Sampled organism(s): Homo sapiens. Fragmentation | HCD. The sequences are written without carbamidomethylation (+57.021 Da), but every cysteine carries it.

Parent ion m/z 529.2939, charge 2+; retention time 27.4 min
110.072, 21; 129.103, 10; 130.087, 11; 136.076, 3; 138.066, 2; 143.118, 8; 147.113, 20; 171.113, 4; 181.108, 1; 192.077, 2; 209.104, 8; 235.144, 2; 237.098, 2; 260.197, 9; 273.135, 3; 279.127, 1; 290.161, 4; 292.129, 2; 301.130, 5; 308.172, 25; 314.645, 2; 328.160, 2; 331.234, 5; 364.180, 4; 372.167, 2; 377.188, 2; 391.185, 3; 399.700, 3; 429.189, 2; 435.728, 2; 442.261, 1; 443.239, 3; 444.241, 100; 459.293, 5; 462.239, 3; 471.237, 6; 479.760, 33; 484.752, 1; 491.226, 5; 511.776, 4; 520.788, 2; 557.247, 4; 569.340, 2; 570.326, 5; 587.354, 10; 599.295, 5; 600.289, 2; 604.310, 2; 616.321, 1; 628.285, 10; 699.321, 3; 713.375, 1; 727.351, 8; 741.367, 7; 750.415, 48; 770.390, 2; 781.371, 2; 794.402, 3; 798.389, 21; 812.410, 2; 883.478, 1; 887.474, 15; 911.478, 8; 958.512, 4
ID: VAHYQQAIK [confident]
Chemical formula: C48H76N14O13; Precursor mass error: +1.5 ppm; Species: Homo sapiens; Precursor neutral mass: 1056.573 Da
Peak labels: 110.072 is imm H | 129.103 is y1-H2O | 130.087 is y1-NH3 | 136.076 is imm Y | 143.118 is a2 | 147.113 is y1 | 171.113 is b2 | 181.108 is internal AH-CO | 209.104 is internal AH | 260.197 is y2 | 273.135 is internal HY-CO | 290.161 is b3-H2O | 292.129 is internal YQ | 301.130 is internal HY | 308.172 is b3 | 328.160 is internal QQA | 331.234 is y3 | 364.180 is b6++ | 372.167 is internal AHY | 391.185 is b7-NH3++ | 399.700 is b7++ | 429.189 is internal HYQ | 435.728 is y7-NH3++ | 443.239 is a4 | 444.241 is y7++ | 459.293 is y4 | 471.237 is b4 | 479.760 is y8++ | 491.226 is internal YQQA | 557.247 is internal HYQQ | 570.326 is y5-NH3 | 587.354 is y5 | 599.295 is b5 | 727.351 is b6 | 750.415 is y6 | 770.390 is a7 | 781.371 is b7-NH3 | 798.389 is b7 | 883.478 is a8 | 887.474 is y7 | 911.478 is b8 | 958.512 is y8